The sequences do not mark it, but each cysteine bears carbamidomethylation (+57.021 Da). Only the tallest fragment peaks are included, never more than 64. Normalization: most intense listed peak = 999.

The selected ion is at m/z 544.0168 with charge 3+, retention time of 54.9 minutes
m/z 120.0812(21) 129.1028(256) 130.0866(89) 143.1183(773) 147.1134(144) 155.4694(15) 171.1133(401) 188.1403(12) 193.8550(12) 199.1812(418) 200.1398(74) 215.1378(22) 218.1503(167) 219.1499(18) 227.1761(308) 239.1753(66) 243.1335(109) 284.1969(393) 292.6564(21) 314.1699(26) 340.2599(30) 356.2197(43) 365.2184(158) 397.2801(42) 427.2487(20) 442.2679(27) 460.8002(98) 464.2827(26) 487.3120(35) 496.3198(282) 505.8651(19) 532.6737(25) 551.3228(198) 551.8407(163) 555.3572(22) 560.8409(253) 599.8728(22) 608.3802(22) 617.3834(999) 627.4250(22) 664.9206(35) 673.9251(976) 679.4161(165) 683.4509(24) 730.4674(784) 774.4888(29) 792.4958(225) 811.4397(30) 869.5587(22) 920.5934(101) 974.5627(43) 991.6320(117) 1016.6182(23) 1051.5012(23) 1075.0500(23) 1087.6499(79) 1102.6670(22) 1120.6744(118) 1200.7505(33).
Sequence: GLLLLEAKLKSVFAK
Match probability: 0.99
Formula: C78H136N18O19 | Calculated mass: 1629.0229 Da | Error: +3.5 ppm | Explained intensity: 93% | Backbone bonds with an ion: 13 of 14 | Species: Homo sapiens | Observed mass: 1629.029 Da
Peak assignments:
120.0812 imm(F)
129.1028 y1-H2O
130.0866 y1-NH3
143.1183 a2
147.1134 y1
171.1133 b2
199.1812 internal-LL-CO
200.1398 y2-H2O
215.1378 internal-LE-CO
218.1503 y2
227.1761 internal-LL
243.1335 internal-LE
284.1969 b3
314.1699 internal-LEA
340.2599 internal-LLL
356.2197 internal-LLE
365.2184 y3
397.2801 b4
442.2679 internal-LEAK
460.8002 y8++
464.2827 y4
487.3120 y9-H2O++
496.3198 y9++
551.3228 y5
551.8407 y10-H2O++
560.8409 y10++
608.3802 y11-H2O++
617.3834 y11++
664.9206 y12-H2O++
673.9251 y12++
679.4161 y6
730.4674 y13++
774.4888 y7-H2O
792.4958 y7
920.5934 y8
991.6320 y9
1102.6670 y10-H2O
1120.6744 y10

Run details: The specimen is from Homo sapiens. Peptides were generated by digestion with trypsin. Which fragmentation method? HCD.